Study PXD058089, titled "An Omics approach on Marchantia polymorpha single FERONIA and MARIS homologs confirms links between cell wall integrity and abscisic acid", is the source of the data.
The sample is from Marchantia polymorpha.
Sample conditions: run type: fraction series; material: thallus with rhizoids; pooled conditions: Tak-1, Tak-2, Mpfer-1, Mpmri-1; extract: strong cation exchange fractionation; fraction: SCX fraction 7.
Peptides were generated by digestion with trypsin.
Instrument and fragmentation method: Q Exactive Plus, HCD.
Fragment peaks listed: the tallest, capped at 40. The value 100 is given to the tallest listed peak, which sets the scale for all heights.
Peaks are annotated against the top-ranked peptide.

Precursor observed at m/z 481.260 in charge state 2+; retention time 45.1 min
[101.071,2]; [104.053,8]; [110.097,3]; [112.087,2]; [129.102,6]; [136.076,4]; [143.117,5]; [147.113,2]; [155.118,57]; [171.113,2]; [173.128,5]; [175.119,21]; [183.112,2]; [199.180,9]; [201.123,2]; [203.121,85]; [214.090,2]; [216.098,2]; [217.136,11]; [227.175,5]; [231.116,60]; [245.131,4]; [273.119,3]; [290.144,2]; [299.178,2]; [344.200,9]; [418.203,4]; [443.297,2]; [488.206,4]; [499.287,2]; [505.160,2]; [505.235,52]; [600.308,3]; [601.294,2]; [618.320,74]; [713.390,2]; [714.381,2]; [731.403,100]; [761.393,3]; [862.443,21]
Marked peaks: 175.119 y1, 290.144 y2, 418.203 y3, 505.235 y4, 618.320 y5, 731.403 y6, 862.443 y7, 231.116 b2, 344.200 b3, 273.119 y2-NH3, 488.206 y4-NH3, 600.308 y5-H2O, 601.294 y5-NH3, 713.390 y6-H2O, 714.381 y6-NH3, 203.121 a2, 173.128 int(LS-CO), 183.112 int(LS-H2O), 199.180 int(IL-CO), 201.123 int(LS), 216.098 int(SQ), 217.136 int(MI-CO), 227.175 int(IL), 245.131 int(MI), 101.071 imm. Q, 104.053 imm. M, 112.087 imm. R-NH3
Leading candidate: VMILSQDR
ID confidence: almost certain, 99%
Intensity explained: 84% | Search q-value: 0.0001 | Measured neutral mass: 960.505 Da | Order taken from the database: none